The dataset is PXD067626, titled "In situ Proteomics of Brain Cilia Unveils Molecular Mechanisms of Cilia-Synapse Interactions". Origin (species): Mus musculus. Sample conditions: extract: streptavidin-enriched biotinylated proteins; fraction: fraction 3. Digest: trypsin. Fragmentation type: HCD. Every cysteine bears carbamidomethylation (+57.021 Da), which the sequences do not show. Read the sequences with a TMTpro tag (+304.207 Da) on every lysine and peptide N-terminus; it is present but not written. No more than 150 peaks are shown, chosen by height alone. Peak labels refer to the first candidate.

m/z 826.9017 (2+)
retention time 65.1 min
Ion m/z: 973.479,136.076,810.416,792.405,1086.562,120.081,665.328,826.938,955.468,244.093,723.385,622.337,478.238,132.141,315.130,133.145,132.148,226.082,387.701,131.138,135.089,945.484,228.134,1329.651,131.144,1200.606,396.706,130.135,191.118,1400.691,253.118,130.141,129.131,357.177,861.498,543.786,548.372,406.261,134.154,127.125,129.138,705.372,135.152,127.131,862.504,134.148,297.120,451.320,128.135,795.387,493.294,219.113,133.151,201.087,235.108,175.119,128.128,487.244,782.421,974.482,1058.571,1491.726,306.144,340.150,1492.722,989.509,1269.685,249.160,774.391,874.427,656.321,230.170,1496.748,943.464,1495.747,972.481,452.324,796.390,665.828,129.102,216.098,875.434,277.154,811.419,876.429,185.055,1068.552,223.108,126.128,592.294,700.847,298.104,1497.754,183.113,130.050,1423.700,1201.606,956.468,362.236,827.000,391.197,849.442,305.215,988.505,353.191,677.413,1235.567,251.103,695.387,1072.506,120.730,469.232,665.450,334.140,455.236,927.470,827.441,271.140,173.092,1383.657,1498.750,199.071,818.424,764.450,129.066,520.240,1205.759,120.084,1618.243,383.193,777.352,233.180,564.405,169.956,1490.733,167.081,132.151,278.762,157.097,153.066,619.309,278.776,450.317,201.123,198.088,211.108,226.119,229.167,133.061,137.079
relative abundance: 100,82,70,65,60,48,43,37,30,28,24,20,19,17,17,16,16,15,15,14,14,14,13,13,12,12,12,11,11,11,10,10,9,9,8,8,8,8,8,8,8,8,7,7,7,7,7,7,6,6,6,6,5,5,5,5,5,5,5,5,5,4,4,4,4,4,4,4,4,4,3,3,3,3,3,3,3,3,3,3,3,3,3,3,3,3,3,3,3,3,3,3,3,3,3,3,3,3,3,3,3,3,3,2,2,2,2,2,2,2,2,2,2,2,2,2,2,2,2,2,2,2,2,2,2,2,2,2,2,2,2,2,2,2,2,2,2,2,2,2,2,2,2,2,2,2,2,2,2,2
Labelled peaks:
| m/z | ion |
|---|---|
| 120.08 | imm F |
| 126.13 | tag reporter |
| 127.13 | tag reporter |
| 127.13 | tag reporter |
| 128.13 | tag reporter |
| 128.14 | tag reporter |
| 129.13 | tag reporter |
| 129.14 | tag reporter |
| 130.14 | tag reporter |
| 130.14 | tag reporter |
| 131.14 | tag reporter |
| 131.14 | tag reporter |
| 132.14 | tag reporter |
| 132.15 | tag reporter |
| 132.15 | tag reporter |
| 133.15 | tag reporter |
| 133.15 | tag reporter |
| 134.15 | tag reporter |
| 134.15 | tag reporter |
| 135.15 | tag reporter |
| 136.08 | imm Y |
| 137.08 | imm Y 13C |
| 173.09 | internal EA-CO |
| 191.12 | internal AF-CO |
| 201.09 | internal EA |
| 216.10 | internal NE-CO |
| 219.11 | internal AF |
| 223.11 | internal SY-CO |
| 226.08 | internal NE-H2O |
| 228.13 | internal LN |
| 235.11 | y2-H2O |
| 244.09 | internal NE |
| 249.16 | internal YL-CO |
| 251.10 | internal SY |
| 253.12 | y2 |
| 277.15 | internal YL |
| 297.12 | internal NEA-H2O |
| 305.22 | cleaved tag |
| 306.14 | y3-H2O |
| 315.13 | internal NEA |
| 357.18 | internal LNE |
| 391.20 | internal YLN |
| 406.26 | b1 |
| 493.29 | b2 |
| 520.24 | internal YLNE |
| 622.34 | b3 |
| 695.39 | a4 |
| 705.37 | b4-H2O |
| 723.39 | b4 |
| 782.42 | a5 |
| 792.41 | b5-H2O |
| 810.42 | b5 |
| 811.42 | b5 13C |
| 945.48 | a6 |
| 955.47 | b6-H2O |
| 956.47 | b6-H2O 13C |
| 973.48 | b6 |
| 974.48 | b6 13C |
| 1058.57 | a7 |
| 1068.55 | b7-H2O |
| 1086.56 | b7 |
| 1200.61 | b8 |
| 1201.61 | b8 13C |
| 1329.65 | b9 |
| 1383.66 | b10-NH3 |
| 1400.69 | b10 |
Assignment: TSETSYLNEAFS - 0.99
Elemental formula: C66[13C]7H110N14[15N]2O27
Precursor error: -0.8 ppm
Matched intensity: 71%
Bond coverage: 10 of 11
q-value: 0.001
Organism: Mus musculus
Precursor neutral mass: 1651.789 Da